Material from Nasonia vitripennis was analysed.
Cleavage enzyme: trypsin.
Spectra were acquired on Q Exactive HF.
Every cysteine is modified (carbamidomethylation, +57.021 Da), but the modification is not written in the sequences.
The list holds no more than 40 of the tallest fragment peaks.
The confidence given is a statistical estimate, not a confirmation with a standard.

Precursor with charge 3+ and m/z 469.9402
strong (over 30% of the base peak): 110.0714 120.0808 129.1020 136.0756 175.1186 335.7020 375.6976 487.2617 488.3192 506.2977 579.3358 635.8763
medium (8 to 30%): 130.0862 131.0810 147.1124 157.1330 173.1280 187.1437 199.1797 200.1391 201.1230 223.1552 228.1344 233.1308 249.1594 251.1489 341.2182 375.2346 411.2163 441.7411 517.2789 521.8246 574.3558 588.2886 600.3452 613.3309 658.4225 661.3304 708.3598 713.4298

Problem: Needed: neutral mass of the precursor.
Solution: Evaluating 3 × (m/z − 1.00728) gives 1406.799 Da.

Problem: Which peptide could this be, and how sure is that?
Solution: HLDRLDAVLVTR
Confidence: very high

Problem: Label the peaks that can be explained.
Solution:
  175.1186 y1
  375.2346 y3
  488.3192 y4
  658.4225 y6
  521.8246 y9^2
  579.3358 y10^2
  635.8763 y11^2
  251.1489 b2
  375.6976 b6^2
  411.2163 b7^2
  223.1552 a2
  110.0714 Imm-H
Probably mixed in: NLIIPGGTR (2+), giving b2 228.1344, b3 341.2182, y5 487.2617, y6 600.3452, y7 713.4298